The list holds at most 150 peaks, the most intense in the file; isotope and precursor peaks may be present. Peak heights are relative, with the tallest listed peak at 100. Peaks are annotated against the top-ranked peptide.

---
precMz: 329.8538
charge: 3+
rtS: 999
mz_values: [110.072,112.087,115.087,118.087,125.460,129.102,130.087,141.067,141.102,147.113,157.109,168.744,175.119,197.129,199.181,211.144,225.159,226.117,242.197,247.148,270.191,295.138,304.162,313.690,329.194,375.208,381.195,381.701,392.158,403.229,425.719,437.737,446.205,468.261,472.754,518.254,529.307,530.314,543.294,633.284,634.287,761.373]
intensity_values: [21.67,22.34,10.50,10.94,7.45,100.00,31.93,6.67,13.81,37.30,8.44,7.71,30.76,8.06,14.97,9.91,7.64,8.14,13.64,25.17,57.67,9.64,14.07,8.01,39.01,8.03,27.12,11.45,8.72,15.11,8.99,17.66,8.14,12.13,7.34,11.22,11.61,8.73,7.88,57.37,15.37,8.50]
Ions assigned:
* 175.119 = y_1 +R
* 304.162 = y_2 +E
* 403.229 = y_3 +V
* 518.254 = y_4 +D
* 633.284 = y_5 +D
* 761.373 = y_6 +K
* 381.195 = y_6^2+
* 437.737 = y_7^2+ +I
* 157.109 = y_1-18
* 199.181 = a_2
* 112.087 = immonium R-17
* 634.287 = y_5 13C
Interpretation: LIKDDVER [high]
Chemical formula: C42H74N12O15; Explained intensity: 32%; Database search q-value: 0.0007; Protein: Pyridoxal-dependent decarboxylase domain-containing protein 1 (Pdxdc1, Q99K01)

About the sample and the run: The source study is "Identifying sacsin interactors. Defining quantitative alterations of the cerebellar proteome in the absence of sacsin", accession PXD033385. The study covers Homo sapiens and Mus musculus. Digestion enzyme: trypsin. Precursors were fragmented using HCD.